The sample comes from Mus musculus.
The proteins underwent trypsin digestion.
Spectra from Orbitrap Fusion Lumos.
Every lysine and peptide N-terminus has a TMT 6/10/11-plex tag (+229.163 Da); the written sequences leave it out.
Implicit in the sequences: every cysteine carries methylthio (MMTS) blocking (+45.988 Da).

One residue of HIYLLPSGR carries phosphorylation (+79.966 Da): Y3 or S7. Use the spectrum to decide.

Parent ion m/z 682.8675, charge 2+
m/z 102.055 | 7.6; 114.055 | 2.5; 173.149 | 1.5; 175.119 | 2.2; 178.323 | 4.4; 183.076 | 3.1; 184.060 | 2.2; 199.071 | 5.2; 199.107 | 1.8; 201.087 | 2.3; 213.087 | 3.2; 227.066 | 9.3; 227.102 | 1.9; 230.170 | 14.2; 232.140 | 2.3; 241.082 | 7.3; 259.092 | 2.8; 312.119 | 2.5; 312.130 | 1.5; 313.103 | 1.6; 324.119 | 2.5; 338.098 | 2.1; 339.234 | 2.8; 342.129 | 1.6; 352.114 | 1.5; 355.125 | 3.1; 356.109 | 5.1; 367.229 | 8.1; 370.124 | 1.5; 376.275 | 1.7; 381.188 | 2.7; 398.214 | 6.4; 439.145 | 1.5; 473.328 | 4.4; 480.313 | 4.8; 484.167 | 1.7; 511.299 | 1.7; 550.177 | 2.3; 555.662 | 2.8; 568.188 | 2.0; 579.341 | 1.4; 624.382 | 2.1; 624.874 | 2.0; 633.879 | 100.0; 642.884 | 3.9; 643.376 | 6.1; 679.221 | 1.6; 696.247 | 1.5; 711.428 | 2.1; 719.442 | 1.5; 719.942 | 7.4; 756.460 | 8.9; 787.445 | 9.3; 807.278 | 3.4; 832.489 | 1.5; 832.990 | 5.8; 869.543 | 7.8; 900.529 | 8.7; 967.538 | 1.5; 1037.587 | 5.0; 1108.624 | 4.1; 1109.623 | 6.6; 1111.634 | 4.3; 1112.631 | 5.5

The ion evidence from b3 at 643.376, b4 at 756.460 and b5 at 869.543 matches a modified S7 and not a modification on Y3. HIYLLPS(ph)GR, modified at S7.

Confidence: very strong, 99%
Fragment matches:
y1	175.12
tag ion	230.17
y2	232.14
a1	339.23
b1	367.23
y4-H3PO4	398.21
b2	480.31
y5-H3PO4	511.30
y6-H3PO4	624.38
parent-H3PO4²⁺	633.88
b3	643.38
b4	756.46
y7-H3PO4	787.45
b5	869.54
y8-H3PO4	900.53